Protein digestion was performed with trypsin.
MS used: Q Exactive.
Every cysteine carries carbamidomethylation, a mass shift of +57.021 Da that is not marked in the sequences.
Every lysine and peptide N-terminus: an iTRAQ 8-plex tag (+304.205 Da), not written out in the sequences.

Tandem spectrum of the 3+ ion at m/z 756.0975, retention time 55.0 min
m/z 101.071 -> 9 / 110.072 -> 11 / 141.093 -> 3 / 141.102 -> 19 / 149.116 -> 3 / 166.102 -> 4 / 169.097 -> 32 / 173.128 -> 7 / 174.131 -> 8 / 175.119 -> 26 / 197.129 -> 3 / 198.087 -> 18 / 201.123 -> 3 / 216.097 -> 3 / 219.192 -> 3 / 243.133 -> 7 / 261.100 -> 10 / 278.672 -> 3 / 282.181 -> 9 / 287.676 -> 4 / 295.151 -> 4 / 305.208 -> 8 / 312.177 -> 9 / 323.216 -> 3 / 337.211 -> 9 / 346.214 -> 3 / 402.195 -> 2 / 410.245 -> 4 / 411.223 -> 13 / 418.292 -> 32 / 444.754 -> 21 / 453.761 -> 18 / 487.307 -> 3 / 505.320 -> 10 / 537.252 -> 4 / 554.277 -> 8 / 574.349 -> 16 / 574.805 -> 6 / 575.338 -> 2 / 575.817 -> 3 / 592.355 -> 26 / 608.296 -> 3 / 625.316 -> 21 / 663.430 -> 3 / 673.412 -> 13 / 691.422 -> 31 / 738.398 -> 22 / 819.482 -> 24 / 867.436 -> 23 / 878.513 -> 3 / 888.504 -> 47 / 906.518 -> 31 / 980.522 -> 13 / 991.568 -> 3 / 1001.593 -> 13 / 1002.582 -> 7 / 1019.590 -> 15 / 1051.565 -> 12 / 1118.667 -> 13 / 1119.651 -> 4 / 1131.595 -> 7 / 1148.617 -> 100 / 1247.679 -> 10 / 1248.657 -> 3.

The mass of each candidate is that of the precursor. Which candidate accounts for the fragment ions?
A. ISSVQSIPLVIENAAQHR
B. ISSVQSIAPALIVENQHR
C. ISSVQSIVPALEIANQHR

C fits best. b and y ions matched to peaks: 11 for A, 11 for B and 19 for C.

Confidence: 99%
Marked peaks:
| m/z | ion |
|---|---|
| 175.119 | y1 |
| 312.177 | y2 |
| 554.277 | y4 |
| 625.316 | y5 |
| 738.398 | y6 |
| 867.436 | y7 |
| 980.522 | y8 |
| 1051.565 | y9 |
| 1148.617 | y10 |
| 574.805 | y10^2 |
| 1247.679 | y11 |
| 418.292 | b1 |
| 505.320 | b2 |
| 592.355 | b3 |
| 691.422 | b4 |
| 819.482 | b5 |
| 906.518 | b6 |
| 1019.590 | b7 |
| 1118.667 | b8 |
| 295.151 | y2-17 |
| 537.252 | y4-17 |
| 608.296 | y5-17 |
| 1131.595 | y10-17 |
| 487.307 | b2-18 |
| 574.349 | b3-18 |
| 673.412 | b4-18 |
| 888.504 | b6-18 |
| 1001.593 | b7-18 |
| 1002.582 | b7-17 |
| 663.430 | a4 |
| 141.102 | internal PA-28 |
| 169.097 | internal PA |
| 173.128 | internal SI-28 |
| 197.129 | internal VP |
| 198.087 | internal QS-18 |
| 201.123 | internal SI |
| 216.097 | internal QS |
| 243.133 | internal LE |
| 282.181 | internal PAL |
| 402.195 | internal SSVQ |
| 411.223 | internal PALE |
| 101.071 | Imm-Q |
| 110.072 | Imm-H |
| 305.208 | cleaved tag |